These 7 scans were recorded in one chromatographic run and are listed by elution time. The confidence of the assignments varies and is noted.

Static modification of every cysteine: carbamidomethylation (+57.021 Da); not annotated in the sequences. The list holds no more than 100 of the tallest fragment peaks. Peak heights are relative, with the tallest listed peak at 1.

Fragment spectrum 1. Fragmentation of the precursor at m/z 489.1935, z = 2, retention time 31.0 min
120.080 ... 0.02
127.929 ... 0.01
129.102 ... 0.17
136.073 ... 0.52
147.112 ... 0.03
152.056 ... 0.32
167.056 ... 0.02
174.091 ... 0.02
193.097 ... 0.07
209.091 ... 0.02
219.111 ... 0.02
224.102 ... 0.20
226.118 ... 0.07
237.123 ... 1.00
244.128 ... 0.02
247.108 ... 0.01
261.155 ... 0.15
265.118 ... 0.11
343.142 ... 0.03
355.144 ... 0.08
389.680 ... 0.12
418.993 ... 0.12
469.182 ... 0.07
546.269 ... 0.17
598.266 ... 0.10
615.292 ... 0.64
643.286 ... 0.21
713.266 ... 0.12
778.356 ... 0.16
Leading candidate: TYS[Phospho]GPMNK
Match confidence: secure, 99%
Backbone bonds with an ion: 4 of 7
Assignments: y1-H2O+ at 129.102, immonium Y at 136.073, y1+ at 147.112, a2+ at 237.123, y2-NH3+ at 244.128, b2-H2O+ at 247.108, y2+ at 261.155, b2+ at 265.118, int. PMN at 343.142, y7-H3PO4++ at 389.680, y5+ at 546.269, y6-H3PO4+ at 615.292, y6+ at 713.266, y7-H3PO4+ at 778.356

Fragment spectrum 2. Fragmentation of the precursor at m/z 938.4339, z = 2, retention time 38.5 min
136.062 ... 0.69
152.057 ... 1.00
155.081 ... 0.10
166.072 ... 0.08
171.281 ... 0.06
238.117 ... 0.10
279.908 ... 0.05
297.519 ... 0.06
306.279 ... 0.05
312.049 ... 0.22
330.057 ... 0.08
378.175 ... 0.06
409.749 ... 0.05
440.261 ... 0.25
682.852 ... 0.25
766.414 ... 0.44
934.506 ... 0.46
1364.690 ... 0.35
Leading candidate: GPASTPTYS[Phospho]PAPTQPAPR
Match confidence: favoured, 75%
Runners-up: GPASTPT[Phospho]YSPAPTQPAPR [outside chance, 15%]
Assignments, taking the likeliest candidate: b2+ at 155.081, y4+ at 440.261, y13-H3PO4++ at 682.852, y7+ at 766.414, y9+ at 934.506, y13-H3PO4+ at 1364.690

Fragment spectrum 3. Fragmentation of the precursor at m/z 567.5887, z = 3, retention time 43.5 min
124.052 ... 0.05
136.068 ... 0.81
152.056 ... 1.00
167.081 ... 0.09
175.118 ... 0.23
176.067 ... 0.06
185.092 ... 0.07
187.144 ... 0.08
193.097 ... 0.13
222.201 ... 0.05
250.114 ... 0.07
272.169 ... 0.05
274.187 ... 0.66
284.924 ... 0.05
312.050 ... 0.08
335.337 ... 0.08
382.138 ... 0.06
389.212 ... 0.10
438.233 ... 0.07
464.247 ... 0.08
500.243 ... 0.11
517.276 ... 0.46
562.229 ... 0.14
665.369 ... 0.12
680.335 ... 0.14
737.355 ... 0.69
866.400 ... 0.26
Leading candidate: TLS[Phospho]PTPSAEGYQDVR
Match confidence: favoured, 65%
Runners-up: T[Phospho]LSPTPSAEGYQDVR [outside chance, 25%]; TLSPT[Phospho]PSAEGYQDVR [outside chance, 5%]
Assignments, taking the likeliest candidate: int. PS-H2O at 167.081, y1+ at 175.118, int. PS at 185.092, a2+ at 187.144, y2+ at 274.187, b3+ at 382.138, y3+ at 389.212, y4-NH3+ at 500.243, y4+ at 517.276, b5-H2O+ at 562.229, y5+ at 680.335, y6+ at 737.355, y7+ at 866.400

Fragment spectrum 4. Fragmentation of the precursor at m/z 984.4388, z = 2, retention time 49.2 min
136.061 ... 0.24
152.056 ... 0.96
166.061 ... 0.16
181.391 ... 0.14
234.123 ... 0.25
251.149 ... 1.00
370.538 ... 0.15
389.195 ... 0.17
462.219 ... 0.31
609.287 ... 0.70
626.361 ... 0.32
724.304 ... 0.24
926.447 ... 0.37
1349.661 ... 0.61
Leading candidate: LHS[Phospho]SNPNLSTLDFGEEK
Match confidence: uncertain, 55%
Runners-up: LHSS[Phospho]NPNLSTLDFGEEK [outside chance, 30%]
Assignments, taking the likeliest candidate: b2+ at 251.149, y4+ at 462.219, y5+ at 609.287, y6+ at 724.304, y12+ at 1349.661

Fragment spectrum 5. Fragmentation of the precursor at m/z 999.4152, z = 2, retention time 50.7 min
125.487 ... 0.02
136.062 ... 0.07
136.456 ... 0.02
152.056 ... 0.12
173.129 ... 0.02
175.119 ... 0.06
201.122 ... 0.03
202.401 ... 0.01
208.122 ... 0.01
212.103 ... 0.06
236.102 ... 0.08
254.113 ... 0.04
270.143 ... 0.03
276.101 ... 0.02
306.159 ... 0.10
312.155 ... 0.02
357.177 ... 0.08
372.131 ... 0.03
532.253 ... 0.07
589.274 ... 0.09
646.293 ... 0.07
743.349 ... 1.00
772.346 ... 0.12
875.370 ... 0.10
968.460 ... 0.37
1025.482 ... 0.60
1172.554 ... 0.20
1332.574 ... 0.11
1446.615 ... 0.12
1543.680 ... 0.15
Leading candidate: SLSS[Phospho]PNCFGPQPGGPEMR
Match confidence: uncertain, 60%
Runners-up: SLS[Phospho]SPNCFGPQPGGPEMR [outside chance, 35%]
Assignments, taking the likeliest candidate: a2+ at 173.129, y1+ at 175.119, b2+ at 201.122, int. PN at 212.103, b3-H2O+ at 270.143, y2+ at 306.159, b4-H3PO4+ at 357.177, int. PNC at 372.131, y4+ at 532.253, y5+ at 589.274, y6+ at 646.293, y7+ at 743.349, y14++ at 772.346, b8-H3PO4+ at 875.370, y9+ at 968.460, y10+ at 1025.482, y11+ at 1172.554, y12+ at 1332.574, y13+ at 1446.615, y14+ at 1543.680

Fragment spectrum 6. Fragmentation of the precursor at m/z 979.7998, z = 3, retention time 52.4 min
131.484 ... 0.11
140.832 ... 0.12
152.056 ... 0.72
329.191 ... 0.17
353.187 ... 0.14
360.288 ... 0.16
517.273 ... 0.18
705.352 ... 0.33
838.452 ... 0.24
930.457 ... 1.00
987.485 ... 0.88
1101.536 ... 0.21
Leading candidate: LAEAPS[Phospho]PAPTPSPTPVEDLGPQTSTSPGR
Match confidence: outside chance, 20%
Runners-up: LAEAPSPAPTPS[Phospho]PTPVEDLGPQTSTSPGR [outside chance, 20%]; LAEAPSPAPTPSPT[Phospho]PVEDLGPQTSTSPGR [outside chance, 15%]; LAEAPSPAPT[Phospho]PSPTPVEDLGPQTSTSPGR [outside chance, 10%]
Assignments, taking the likeliest candidate: y3+ at 329.191, y7++ at 353.187, y5+ at 517.273, y7+ at 705.352, y9+ at 930.457, y10+ at 987.485

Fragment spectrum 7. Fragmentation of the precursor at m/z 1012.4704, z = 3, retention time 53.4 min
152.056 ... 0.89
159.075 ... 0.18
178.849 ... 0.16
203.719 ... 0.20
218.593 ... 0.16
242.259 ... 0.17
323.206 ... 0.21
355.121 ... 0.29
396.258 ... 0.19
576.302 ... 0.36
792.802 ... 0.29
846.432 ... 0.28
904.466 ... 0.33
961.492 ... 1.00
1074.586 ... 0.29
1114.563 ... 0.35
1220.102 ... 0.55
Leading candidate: TGSSS[Phospho]PPGGPPKPGSQLDSM[Oxidation]LGSLQSDLNK
Match confidence: outside chance, 35%
Runners-up: TGSS[Phospho]SPPGGPPKPGSQLDSM[Oxidation]LGSLQSDLNK [outside chance, 10%]; TGS[Phospho]SSPPGGPPKPGSQLDSM[Oxidation]LGSLQSDLNK [outside chance, 10%]
Assignments, taking the likeliest candidate: b2+ at 159.075, int. PPK at 323.206, y5+ at 576.302, y8+ at 904.466, y9+ at 961.492, y10+ at 1074.586, y21++ at 1114.563, y24++ at 1220.102

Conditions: This one is from Homo sapiens. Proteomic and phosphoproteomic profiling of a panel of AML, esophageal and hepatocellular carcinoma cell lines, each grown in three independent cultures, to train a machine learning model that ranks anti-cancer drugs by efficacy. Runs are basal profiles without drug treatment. Conditions of this sample: material: cancer cell line. Protein digestion was performed with trypsin. The experiment used Q Exactive Plus as its mass spectrometer.